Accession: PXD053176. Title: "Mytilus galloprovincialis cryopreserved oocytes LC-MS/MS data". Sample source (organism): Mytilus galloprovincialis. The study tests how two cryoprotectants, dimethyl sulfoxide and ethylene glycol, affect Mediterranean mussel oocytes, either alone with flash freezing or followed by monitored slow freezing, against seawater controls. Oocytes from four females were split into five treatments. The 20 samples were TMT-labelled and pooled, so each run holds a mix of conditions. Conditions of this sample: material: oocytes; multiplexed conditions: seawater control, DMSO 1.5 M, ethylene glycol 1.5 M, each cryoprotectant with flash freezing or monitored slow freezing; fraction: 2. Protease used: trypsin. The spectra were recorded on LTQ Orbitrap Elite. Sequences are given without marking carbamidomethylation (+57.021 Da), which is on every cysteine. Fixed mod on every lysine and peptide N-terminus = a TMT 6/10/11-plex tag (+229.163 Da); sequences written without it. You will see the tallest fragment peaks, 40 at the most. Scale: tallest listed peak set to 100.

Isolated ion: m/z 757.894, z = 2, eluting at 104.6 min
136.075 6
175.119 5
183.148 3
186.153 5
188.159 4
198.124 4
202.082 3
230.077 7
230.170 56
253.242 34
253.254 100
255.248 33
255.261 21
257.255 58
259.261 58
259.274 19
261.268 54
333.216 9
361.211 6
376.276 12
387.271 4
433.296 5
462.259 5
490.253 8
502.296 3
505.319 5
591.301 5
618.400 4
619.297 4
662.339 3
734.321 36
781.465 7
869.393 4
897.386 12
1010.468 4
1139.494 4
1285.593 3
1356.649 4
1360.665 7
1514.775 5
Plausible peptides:
  MEEDYIEK [near certain, 99%]
PTMs: only the fixed ones | Elemental formula: C61[13C]8H109N11[15N]2O22S | Monoisotopic mass: 1513.7740 Da | Backbone bonds with an ion: 7 of 7 | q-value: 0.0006 | Protein: T-complex protein 1 subunit gamma (MGAL_10B045518, A0A8B6E7D7) | Measured neutral mass: 1513.773 Da | Stretches of unproven order: none
Peak annotations:
intact tag: 230.17
b4+: 734.32
y1+: 376.28
b5+: 897.39
a1+: 333.22
b2+: 490.25
y4+: 781.47
immonium Y: 136.08
b1+: 361.21
y2+: 505.32
p+: 1514.78
a2+: 462.26
a3+: 591.30
a5+: 869.39
y3+: 618.40
b3+: 619.30
b6+: 1010.47